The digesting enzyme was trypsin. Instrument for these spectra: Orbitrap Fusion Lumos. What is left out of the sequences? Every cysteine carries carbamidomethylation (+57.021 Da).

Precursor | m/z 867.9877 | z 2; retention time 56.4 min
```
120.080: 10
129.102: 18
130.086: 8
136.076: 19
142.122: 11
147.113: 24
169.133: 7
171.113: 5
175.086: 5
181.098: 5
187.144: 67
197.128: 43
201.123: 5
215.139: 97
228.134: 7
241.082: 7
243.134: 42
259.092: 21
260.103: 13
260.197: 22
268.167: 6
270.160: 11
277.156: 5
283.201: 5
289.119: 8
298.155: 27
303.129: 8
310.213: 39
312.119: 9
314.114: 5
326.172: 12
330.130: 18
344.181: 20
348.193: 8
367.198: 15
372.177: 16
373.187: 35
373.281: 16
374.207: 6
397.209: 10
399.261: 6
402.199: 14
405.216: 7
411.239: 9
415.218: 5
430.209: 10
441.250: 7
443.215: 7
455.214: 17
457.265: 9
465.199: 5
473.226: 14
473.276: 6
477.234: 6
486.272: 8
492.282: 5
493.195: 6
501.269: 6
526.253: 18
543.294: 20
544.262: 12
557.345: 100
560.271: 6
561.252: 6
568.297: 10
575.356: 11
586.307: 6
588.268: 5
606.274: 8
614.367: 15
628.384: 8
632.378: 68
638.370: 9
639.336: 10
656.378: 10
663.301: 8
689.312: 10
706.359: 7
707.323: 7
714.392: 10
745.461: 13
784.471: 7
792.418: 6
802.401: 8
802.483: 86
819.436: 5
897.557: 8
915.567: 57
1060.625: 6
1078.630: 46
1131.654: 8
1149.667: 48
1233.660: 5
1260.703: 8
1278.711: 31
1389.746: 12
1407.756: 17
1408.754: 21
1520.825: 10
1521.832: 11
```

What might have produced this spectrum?
ITIEEAYLGIGW(ox)LLK
Confidence: probable, 90%
Could also be: none

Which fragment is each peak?
147.11 [y1+]; 260.20 [y2+]; 373.28 [y3+]; 575.36 [y4+]; 632.38 [y5+]; 745.46 [y6+]; 802.48 [y7+]; 915.57 [y8+]; 1078.63 [y9+]; 1149.67 [y10+]; 1278.71 [y11+]; 1407.76 [y12+]; 1520.83 [y13+]; 215.14 [b2+]; 457.27 [b4+]; 586.31 [b5+]; 129.10 [y1-H2O+]; 130.09 [y1-NH3+]; 557.35 [y4-H2O+]; 1260.70 [y11-H2O+]; 1389.75 [y12-H2O+]; 197.13 [b2-H2O+]; 310.21 [b3-H2O+]; 568.30 [b5-H2O+]; 639.34 [b6-H2O+]; 802.40 [b7-H2O+]; 187.14 [a2+]; 171.11 [int LG]; 228.13 [int GIG]; 241.08 [int EE-H2O]; 243.13 [int IE]; 259.09 [int EE]; 260.10 [int GW(ox)]; 277.16 [int YL]; 312.12 [int EEA-H2O]; 326.17 [int TIE-H2O]; 330.13 [int EEA]; 344.18 [int TIE]; 348.19 [int AYL]; 372.18 [int IEE]; 373.19 [int IGW(ox)]; 405.22 [int AYLG]; 430.21 [int GIGW(ox)]; 443.22 [int IEEA]; 473.23 [int TIEE]; 477.23 [int EAYL]; 486.27 [int IGW(ox)L]; 493.20 [int EEAY]; 136.08 [immonium Y]; 1408.75 [y12+ isotope]; 1521.83 [y13+ isotope]

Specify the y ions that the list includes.
y1, y2, y3, y4, y5, y6, y7, y8, y9, y10, y11, y12 and y13.

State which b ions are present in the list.
b2, b4 and b5.